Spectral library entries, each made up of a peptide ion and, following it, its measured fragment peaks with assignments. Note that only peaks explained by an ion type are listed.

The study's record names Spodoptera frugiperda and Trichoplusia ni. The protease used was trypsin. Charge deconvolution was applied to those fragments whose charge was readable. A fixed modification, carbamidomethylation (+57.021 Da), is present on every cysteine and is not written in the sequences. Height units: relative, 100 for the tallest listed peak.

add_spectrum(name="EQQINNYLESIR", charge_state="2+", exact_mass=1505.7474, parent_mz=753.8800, peaks=[(136.076, 87, "immonium Y"), (175.119, 51, "y1"), (183.113, 19, "int SI-H2O"), (201.124, 40, "int SI"), (214.155, 12, "int QI-CO"), (230.114, 24, "a2"), (240.098, 84, "b2-H2O"), (242.150, 17, "int QI"), (257.124, 14, "int QQ"), (258.107, 27, "b2"), (278.113, 20, "int NY"), (368.157, 69, "b3-H2O"), (375.235, 41, "y3"), (386.168, 16, "b3"), (504.277, 29, "y4"), (617.363, 29, "y5"), (780.425, 26, "y6"), (894.470, 30, "y7"), (991.486, 21, "y8-NH3"), (1008.511, 100, "y8"), (1121.596, 51, "y9"), (1249.655, 29, "y10")])
Match confidence: high

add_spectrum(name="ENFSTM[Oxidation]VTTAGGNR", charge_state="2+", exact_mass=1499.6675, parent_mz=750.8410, peaks=[(120.081, 67, "immonium F"), (175.119, 20, "y1"), (216.098, 7, "a2"), (226.082, 41, "b2-H2O"), (244.093, 56, "b2"), (249.091, 8, "int TM[Oxidation]"), (346.185, 6, "y3"), (373.151, 21, "b3-H2O"), (391.163, 8, "b3"), (403.205, 34, "y4"), (474.243, 26, "y5"), (575.290, 40, "y6"), (659.312, 6, "y7-NH3"), (676.337, 100, "y7"), (775.406, 59, "y8"), (858.442, 43, "y9-CH4SO"), (922.443, 12, "y9"), (959.492, 43, "y10-CH4SO"), (1023.490, 15, "y10"), (1046.524, 60, "y11-CH4SO"), (1092.505, 6, "y11-H2O"), (1110.522, 22, "y11"), (1193.589, 14, "y12-CH4SO")])
Match confidence: high

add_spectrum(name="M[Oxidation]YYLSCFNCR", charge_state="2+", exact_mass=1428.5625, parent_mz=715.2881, peaks=[(120.081, 13, "immonium F"), (136.076, 52, "immonium Y"), (158.093, 9, "y1-NH3"), (175.119, 56, "y1"), (201.123, 7, "int LS"), (247.108, 18, "b2-CH4SO"), (248.071, 6, "int SC"), (283.111, 100, "a2"), (311.106, 58, "b2"), (335.149, 8, "y2"), (410.172, 40, "b3-CH4SO"), (432.166, 10, "y3-NH3"), (449.196, 14, "y3"), (456.159, 7, "b3-H2O"), (474.170, 65, "b3"), (596.261, 16, "y4"), (756.290, 27, "y5"), (843.323, 94, "y6"), (938.391, 9, "y7-H2O"), (956.408, 89, "y7"), (1119.471, 72, "y8"), (1282.537, 10, "y9")])
Match confidence: high